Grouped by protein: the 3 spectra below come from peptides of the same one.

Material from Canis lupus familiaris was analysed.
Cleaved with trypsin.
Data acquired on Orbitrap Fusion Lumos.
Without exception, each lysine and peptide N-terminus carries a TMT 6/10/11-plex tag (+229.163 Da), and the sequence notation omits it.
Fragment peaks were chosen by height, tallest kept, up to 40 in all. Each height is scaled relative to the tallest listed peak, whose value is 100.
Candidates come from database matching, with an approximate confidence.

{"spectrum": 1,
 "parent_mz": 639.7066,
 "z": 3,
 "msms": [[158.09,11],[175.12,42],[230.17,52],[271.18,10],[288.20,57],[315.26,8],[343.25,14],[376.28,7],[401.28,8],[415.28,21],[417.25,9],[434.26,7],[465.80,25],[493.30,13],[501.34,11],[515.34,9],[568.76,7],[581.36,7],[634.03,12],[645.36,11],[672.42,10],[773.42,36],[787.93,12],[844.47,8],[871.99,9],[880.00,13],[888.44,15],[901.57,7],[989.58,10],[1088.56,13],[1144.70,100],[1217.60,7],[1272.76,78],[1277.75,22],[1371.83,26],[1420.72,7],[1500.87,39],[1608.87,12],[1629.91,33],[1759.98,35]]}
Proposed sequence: IKETVDQVEELR [confident]
Peaks accounted for:
b6 1144.70
b7 1272.76
y2 288.20
intact tag 230.17
y1 175.12
b9 1500.87
y6 773.42
b10 1629.91
b8 1371.83
b4(2+) 465.80
b3(2+) 415.28
y7 888.44
b1 343.25
y9 1088.56
y11(2+) 787.93
p-NH3(3+) 634.03
y5 645.36
y1-NH3 158.09
y2-NH3 271.18
b5(2+) 515.34
y3 417.25
a1 315.26
y10 1217.60

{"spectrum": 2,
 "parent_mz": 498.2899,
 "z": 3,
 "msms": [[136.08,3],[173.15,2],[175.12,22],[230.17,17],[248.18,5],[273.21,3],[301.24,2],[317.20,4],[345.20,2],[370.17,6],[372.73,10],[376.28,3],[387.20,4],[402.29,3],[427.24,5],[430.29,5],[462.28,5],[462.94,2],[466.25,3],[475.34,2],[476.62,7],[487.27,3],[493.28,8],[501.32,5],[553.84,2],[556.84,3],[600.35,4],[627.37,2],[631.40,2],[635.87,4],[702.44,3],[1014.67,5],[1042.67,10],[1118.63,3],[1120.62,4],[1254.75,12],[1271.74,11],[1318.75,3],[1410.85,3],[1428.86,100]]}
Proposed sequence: SLAM(ox)TKPDR [confident]
Peaks accounted for:
y1 175.12
intact tag 230.17
b8-CH4SO 1254.75
y4(2+) 372.73
b6-CH4SO 1042.67
y3-NH3 370.17
b2 430.29
b3 501.32
b1 317.20
y3 387.20
a2 402.29
b8 1318.75
b6(2+) 553.84

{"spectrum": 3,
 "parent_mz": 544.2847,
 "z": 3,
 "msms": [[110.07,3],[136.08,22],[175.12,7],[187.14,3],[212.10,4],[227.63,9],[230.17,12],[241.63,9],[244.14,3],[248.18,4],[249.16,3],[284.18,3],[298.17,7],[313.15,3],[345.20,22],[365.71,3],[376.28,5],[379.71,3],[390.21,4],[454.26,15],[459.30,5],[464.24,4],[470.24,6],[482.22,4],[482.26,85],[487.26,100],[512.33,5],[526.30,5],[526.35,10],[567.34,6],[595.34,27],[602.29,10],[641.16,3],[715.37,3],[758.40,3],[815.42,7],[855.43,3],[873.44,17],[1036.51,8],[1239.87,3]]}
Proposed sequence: DHLYGTLDPNTR [confident]
Peaks accounted for:
y4 487.26
b2 482.26
b3 595.34
b1 345.20
imm. Y 136.08
y8 873.44
a2 454.26
intact tag 230.17
y5 602.29
b2(2+) 241.63
y9 1036.51
y1 175.12
b3(2+) 298.17
b5 815.42
y4-NH3 470.24
a3 567.34
y3 390.21
internal PN 212.10
b2-H2O 464.24
imm. H 110.07
b4(2+) 379.71
y4(2+) 244.14
b4 758.40
y6 715.37
y8-H2O 855.43
internal PNT 313.15

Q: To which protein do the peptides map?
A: Cytoplasmic dynein 1 heavy chain 1 (DYNC1H1, A0A8C0S0J3).